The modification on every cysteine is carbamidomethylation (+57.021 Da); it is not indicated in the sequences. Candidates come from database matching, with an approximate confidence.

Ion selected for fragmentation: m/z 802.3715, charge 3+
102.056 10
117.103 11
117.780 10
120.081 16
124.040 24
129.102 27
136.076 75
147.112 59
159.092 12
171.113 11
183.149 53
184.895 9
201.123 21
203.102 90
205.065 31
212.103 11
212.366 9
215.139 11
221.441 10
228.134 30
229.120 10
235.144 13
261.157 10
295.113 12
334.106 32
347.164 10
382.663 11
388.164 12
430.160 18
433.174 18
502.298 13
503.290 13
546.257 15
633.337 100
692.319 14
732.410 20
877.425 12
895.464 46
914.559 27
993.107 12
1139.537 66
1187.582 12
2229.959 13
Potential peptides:
  GM[+15.9949]EVLFM[+15.9949]TDPIDEYVMQQVK (high, 99%)
Elemental formula: C105H165N23O35S3; Mass error: -3.1 ppm; Share of listed intensity explained: 60%; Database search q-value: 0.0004; Organism: Trypanosoma brucei; Measured neutral mass: 2404.093 Da; Order not fixed by the main ion series: G1-M2, F6-I11, D12-E13, Q17-V19
Labelled peaks: 633.337 = y5+, 136.076 = Y immonium, 1139.537 = y9+, 147.112 = y1+, 895.464 = y7+, 334.106 = b3+, 205.065 = b2+, 228.134 = internal-QV, 129.102 = y1-H2O+, 201.123 = internal-EV-CO, 732.410 = y6+, 433.174 = b4+, 120.081 = F immonium, 546.257 = b5+, 502.298 = y4+, 388.164 = internal-MQQ, 295.113 = internal-FM[+15.9949], 102.056 = E immonium, 261.157 = internal-LF, 229.120 = internal-EV

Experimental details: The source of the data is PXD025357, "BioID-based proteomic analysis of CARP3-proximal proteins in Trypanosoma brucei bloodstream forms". Species sampled: Trypanosoma brucei. Conditions of this sample: material: cells; time: bloodstream form. The proteins had been digested by trypsin. Analysis was carried out on Q Exactive. Processing: isotope clusters collapsed and converted to charge 1; other peaks left as measured.